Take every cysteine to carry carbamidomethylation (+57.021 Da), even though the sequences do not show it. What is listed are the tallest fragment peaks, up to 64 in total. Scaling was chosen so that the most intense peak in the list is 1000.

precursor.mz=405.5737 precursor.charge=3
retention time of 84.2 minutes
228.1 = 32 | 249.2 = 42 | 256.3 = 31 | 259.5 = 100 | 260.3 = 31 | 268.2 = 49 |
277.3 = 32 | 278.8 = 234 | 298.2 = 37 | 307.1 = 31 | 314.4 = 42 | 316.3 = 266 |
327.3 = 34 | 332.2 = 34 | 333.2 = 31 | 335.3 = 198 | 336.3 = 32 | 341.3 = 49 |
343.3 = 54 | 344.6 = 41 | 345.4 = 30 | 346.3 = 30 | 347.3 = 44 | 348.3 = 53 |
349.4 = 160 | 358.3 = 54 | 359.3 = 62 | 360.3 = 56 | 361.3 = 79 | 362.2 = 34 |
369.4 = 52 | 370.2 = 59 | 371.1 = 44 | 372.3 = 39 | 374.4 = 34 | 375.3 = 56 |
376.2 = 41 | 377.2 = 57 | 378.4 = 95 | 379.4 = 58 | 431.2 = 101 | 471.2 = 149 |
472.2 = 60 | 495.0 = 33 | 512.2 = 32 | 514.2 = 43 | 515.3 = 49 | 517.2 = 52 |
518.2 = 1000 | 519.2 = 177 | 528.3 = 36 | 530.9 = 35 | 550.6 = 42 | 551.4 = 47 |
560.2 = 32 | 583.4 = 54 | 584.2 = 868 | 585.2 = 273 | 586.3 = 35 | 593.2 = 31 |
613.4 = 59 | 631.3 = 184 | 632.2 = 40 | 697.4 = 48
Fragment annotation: y4++ at 259.5; y2 at 268.2; y5++ at 316.3; b6++ at 349.4; y3 at 431.2; b4 at 471.2; b4 isotope at 472.2; y4 at 518.2; y4 isotope at 519.2; b5 at 584.2; b5 isotope at 585.2; y5 at 631.3; y5 isotope at 632.2; b6 at 697.4
Leading candidate: VHAYIISYLK[+8.0142] - confident
Elemental formula: C53[13C]6H91N11[15N]2O14
Calculated monoisotopic mass: 1213.6950 Da
Mass error: +3.5 ppm
Explained intensity: 58%
Cleavages seen: 5 of 9
Observed mass: 1213.699 Da
Order not fixed by the main ion series: V1-Y4, L9-K10

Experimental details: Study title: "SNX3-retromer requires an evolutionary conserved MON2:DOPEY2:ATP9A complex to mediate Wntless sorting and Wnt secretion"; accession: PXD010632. The sample comes from Homo sapiens. SILAC-labelled (light/medium/heavy) RPE-1 cells lysed in NP40 buffer; GFP nanotrap immunoisolation; pooled beads eluted in LDS buffer; SDS-PAGE separation; LC-MS/MS on LTQ Orbitrap Velos. The sample: strain: RPE-1; material: cell lysate; extract: GFP nanotrap immunoprecipitation; silac channels: GFP (light), GFP-SNX3 (medium), GFP-SNX12 (heavy). The digesting enzyme was trypsin. Note that the data were acquired on LTQ Orbitrap Velos with CID fragmentation. MS2 resolution: low (0.5 m/z tolerance).